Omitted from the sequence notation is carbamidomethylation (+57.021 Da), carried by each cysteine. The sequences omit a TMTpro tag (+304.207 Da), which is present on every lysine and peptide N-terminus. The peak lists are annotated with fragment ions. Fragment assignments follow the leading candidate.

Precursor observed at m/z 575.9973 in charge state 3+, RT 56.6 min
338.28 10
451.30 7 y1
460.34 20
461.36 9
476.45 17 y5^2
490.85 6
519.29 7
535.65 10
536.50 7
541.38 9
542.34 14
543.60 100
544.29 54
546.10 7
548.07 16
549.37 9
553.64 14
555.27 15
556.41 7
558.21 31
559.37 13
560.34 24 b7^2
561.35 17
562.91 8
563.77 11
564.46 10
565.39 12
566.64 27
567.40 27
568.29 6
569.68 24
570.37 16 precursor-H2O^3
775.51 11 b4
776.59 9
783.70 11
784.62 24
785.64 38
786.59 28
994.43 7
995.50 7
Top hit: QVQDESQRK - 0.90
Error: +2.0 ppm
Share of listed intensity explained: 11%
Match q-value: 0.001
Protein: Plectin (PLEC, Q15149)
Position in protein: 1639-1647
Taxon: Homo sapiens
Precursor neutral mass: 1724.970 Da

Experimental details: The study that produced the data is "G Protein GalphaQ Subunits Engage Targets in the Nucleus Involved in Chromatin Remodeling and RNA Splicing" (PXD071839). Sample source (organism): Homo sapiens. The protein sample was treated with trypsin for digestion. Fragmentation was carried out by CID, with Orbitrap Fusion as the instrument. The fragment scans are low resolution (about ±0.5 m/z).